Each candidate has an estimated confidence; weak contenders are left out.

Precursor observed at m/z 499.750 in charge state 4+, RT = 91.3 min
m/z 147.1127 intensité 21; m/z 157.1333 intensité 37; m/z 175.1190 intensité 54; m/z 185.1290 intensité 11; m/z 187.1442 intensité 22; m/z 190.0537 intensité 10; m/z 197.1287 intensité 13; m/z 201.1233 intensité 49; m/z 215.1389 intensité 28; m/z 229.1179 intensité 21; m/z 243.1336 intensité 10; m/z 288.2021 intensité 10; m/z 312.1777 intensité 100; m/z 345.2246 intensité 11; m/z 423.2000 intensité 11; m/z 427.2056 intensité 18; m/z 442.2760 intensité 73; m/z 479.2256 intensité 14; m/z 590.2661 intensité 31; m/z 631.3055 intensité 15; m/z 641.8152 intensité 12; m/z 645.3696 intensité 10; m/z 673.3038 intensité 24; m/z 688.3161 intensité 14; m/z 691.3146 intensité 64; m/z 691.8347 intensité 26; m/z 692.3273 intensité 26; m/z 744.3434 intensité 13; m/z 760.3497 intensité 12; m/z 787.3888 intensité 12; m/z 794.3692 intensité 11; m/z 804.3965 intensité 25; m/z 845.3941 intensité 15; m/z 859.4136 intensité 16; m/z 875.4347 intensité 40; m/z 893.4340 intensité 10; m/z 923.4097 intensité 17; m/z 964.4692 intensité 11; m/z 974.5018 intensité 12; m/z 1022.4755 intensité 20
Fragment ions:
m/z 175.1190: y1 +R
m/z 312.1777: y2 +H
m/z 427.2056: y3 +D
m/z 590.2661: y4 +Y
m/z 691.3146: y5 +T
m/z 804.3965: y6 +L
m/z 875.4347: y7 +A
m/z 974.5018: y8 +V
m/z 229.1179: b2 +VE
m/z 859.4136: b7
m/z 1022.4755: b8 +Y
m/z 673.3038: y5-H2O
m/z 201.1233: a2
m/z 157.1333: int AL-CO
m/z 185.1290: int AL
m/z 187.1442: int LT-CO
m/z 197.1287: int LT-H2O
m/z 215.1389: int LT
Best candidate: VEVRPMM(ox)YVALTYDHR (tentative) or VEVRPM(ox)MYVALTYDHR (tentative)
From protein: Dihydrolipoyllysine-residue succinyltransferase component of 2-oxoglutarate dehydrogenase complex, mitochondrial (Dlst, Q01205)
Protein's organism: Rattus norvegicus
Precursor neutral mass: 1994.971 Da

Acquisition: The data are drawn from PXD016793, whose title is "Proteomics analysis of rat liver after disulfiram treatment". Taxonomy: Rattus norvegicus. The sample: strain: Sprague-Dawley; material: liver; treatment: none (standard diet alone); dose: 0 mg/kg body weight; medium: standard diet; time: 12 weeks. The digestion used trypsin. The fragmentation method was HCD, and the measurements were made on Q Exactive.